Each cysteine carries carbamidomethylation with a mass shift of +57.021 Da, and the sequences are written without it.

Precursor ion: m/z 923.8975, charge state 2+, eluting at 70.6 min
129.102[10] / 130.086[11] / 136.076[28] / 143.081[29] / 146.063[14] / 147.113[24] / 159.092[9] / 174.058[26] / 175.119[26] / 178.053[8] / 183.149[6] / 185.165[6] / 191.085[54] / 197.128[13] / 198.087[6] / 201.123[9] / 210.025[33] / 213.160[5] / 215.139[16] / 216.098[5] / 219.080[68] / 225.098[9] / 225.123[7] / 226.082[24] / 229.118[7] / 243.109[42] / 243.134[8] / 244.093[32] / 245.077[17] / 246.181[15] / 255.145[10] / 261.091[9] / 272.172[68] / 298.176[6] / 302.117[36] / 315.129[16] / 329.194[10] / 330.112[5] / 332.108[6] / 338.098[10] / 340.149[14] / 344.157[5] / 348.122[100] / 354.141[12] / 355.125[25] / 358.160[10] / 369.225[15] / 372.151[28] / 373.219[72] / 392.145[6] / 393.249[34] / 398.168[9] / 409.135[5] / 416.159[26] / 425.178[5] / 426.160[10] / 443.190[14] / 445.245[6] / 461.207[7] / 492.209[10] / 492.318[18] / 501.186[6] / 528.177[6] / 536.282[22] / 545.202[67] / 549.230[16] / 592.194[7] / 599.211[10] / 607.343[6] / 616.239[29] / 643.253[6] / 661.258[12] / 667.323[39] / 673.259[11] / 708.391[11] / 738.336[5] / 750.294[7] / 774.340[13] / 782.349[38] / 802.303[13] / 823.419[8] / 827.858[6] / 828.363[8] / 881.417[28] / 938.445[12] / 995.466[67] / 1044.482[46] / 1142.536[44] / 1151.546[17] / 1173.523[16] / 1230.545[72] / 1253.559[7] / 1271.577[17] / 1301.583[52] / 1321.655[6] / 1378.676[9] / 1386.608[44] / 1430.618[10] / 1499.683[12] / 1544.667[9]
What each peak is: 147.11 y_1 +K, 246.18 y_2 +V, 393.25 y_3 +F, 492.32 y_4 +V, 607.34 y_5 +D, 708.39 y_6 +T, 823.42 y_7 +D, 938.45 y_8 +D, 995.47 y_9 +G, 1142.54 y_10 +F, 1271.58 y_11 +E, 1386.61 y_12 +D, 1499.68 y_13 +I, 219.08 b_2 +SM, 348.12 b_3 +E, 461.21 b_4 +I, 129.10 y_1-H2O, 130.09 y_1-NH3, 1253.56 y_11-H2O, 330.11 b_3-H2O, 191.09 a_2, 332.11 internal DDT, 340.15 internal EID-H2O, 358.16 internal EID, 392.15 internal DEF
ID: SMEIDEFGDDTDVFVK (prob. 0.90)
Modifications: none
Chemical formula: C80H119N17O31S
Calculated monoisotopic mass: 1845.7979 Da
Error: -9.4 ppm
Bond coverage: 14 of 15
Protein match: Uncharacterized protein (PLOB_00044706, A0ABN8PKG7)
Location: 80-95
Cleavage: one end was not made by the enzyme
Stretches of unproven order: S1-M2

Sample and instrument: The biological material was derived from Porites lobata. Reciprocal transplant experiment with lobe coral colonies from a polluted nearshore site and a less polluted offshore site, testing whether the populations are locally adapted. Fragments of three colonies per population were back- or cross-transplanted for 30 days (4 origin-by-site treatments) and the coral host proteome was compared. Conditions of this sample: material: coral fragment; extract: host S9 post-mitochondrial protein fraction, tryptic digest. The protease here was trypsin. Instrument used: Q Exactive. Fragmentation used: HCD.